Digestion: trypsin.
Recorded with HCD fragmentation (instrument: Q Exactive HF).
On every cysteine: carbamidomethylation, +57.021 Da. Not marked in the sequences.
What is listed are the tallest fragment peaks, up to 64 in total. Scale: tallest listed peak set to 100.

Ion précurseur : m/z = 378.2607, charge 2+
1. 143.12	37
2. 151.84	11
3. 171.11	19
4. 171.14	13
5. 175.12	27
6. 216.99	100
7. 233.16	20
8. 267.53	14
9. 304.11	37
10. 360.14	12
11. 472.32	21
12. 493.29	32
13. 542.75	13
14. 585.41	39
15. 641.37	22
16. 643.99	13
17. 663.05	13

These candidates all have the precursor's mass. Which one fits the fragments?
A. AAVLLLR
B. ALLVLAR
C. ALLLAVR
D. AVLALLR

Best fit: D
b and y ion matches: 1 for A, 1 for B, 1 for C and 4 for D.

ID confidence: strong, 95%
Peak assignments: 585.41 y5+ | 143.12 a2+ | 175.12 y1+ | 472.32 y4+ | 171.11 b2+